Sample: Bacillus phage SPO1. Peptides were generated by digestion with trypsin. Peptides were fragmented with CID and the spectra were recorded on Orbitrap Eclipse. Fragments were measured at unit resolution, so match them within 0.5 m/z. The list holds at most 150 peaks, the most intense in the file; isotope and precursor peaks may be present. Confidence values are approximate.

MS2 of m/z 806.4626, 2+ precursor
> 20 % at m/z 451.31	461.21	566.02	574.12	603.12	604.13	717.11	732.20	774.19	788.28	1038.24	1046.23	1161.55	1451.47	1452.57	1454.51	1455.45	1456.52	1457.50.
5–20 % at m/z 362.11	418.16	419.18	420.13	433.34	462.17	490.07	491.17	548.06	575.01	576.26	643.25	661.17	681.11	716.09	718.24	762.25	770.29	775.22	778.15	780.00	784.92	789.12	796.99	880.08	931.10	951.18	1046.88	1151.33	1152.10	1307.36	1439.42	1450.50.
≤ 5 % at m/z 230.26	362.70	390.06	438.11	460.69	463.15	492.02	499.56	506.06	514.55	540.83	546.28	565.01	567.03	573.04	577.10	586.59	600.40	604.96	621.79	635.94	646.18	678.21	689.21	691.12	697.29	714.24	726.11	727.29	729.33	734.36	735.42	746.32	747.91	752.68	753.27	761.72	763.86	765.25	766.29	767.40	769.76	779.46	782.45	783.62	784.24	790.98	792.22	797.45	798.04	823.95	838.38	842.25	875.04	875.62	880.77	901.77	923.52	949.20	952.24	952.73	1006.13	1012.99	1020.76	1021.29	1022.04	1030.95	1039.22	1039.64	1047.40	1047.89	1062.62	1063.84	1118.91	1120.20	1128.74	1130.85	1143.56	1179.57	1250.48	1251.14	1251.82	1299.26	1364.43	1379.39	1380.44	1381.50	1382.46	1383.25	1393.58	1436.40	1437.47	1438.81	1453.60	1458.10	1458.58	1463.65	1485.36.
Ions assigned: 362.11: b1 | 451.31: y1 | 461.21: b2 | 462.17: b2 iso1 | 546.28: a3 | 548.06: y2-H2O | 566.02: y2 | 567.03: y2 iso1 | 574.12: b3 | 575.01: b3 iso1 | 576.26: y8(2+) | 643.25: b4-H2O | 661.17: b4 | 681.11: y3 | 714.24: b5-H2O | 732.20: b5 | 792.22: y4-NH3 | 880.08: y5 | 951.18: y6 | 952.24: y6 iso1 | 1021.29: y7-NH3 | 1038.24: y7 | 1039.22: y7 iso1 | 1046.23: b8 | 1151.33: y8 | 1161.55: b9
Peptide: [TMTpro]-GVISAAQDDK[TMTpro]
Reliability: 99%
Error: -1.1 ppm | Bonds covered: 8 of 9 | Neutral mass: 1610.911 Da | Stretches of unproven order: A6-Q7